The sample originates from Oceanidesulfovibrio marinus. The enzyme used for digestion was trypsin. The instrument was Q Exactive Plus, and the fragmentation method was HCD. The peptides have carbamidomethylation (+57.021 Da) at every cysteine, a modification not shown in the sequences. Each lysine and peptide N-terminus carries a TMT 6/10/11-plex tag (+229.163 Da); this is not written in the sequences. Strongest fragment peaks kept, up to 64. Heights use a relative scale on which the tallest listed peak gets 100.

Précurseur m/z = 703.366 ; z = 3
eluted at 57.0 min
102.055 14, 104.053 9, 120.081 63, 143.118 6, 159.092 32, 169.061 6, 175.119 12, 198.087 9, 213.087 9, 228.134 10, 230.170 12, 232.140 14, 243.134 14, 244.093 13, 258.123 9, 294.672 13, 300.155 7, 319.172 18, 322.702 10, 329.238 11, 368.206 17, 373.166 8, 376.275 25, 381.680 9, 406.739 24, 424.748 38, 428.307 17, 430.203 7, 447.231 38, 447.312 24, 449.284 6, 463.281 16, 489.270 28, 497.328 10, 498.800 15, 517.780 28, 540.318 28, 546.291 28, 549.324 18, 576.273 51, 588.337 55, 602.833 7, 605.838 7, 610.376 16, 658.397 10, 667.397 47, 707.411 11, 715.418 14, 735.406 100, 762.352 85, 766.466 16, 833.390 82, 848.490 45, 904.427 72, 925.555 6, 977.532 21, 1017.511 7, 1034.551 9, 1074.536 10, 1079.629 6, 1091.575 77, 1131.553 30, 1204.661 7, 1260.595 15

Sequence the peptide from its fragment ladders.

The neutral mass calculated from the precursor m/z 703.366 and charge 3+ is 2107.076 Da.

From a start of water plus a proton (19.018), the y ions read from the C-terminal end:
y1 175.119: +156.101 = R
y2 232.140: +57.021 = G
y3 319.172: +87.032 = S
y4 447.231: +128.059 = Q
y5 576.273: +129.042 = E
y6 762.352: +186.079 = W
y7 833.390: +71.038 = A
y8 904.427: +71.037 = A
y9 1017.511: +113.084 = L/I
y10 1074.536: +57.025 = G
y11 1131.553: +57.017 = G
y12 1260.595: +129.042 = E
From the last y ion up to MH+: 847.49 = an unread stretch

b-ion ladder, read starting at the N-terminus, from a single proton (1.007):
b1 329.238: +328.231 = V with the terminal +229.16
b2 428.307: +99.069 = V
b3 588.337: +160.030 = C(+57.02)
b4 735.406: +147.069 = F
b5 848.490: +113.084 = L/I
b6 977.532: +129.042 = E
b7 1034.551: +57.019 = G
b8 1091.575: +57.024 = G
b9 1204.661: +113.086 = L/I

The peptide that matches is VVCFLEGGLAAWEQSGR, with a calculated mass of 2107.072 Da. The mass differences alone cannot distinguish L from I.

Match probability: 0.99
Peak labels: 102.06 (Imm-E), 120.08 (Imm-F), 159.09 (Imm-W), 175.12 (y1), 228.13 (int(GGL)), 230.17 (cleaved tag), 232.14 (y2), 243.13 (int(LE)), 244.09 (int(EGG)), 258.12 (int(AW)), 300.16 (int(LEG)), 319.17 (y3), 329.24 (b1), 373.17 (y6-NH3(2+)), 381.68 (y6(2+)), 428.31 (b2), 430.20 (y4-NH3), 447.23 (y4), 576.27 (y5), 588.34 (b3), 707.41 (a4), 735.41 (b4), 762.35 (y6), 833.39 (y7), 848.49 (b5), 904.43 (y8), 977.53 (b6), 1017.51 (y9), 1034.55 (b7), 1074.54 (y10), 1091.58 (b8), 1131.55 (y11), 1204.66 (b9), 1260.60 (y12)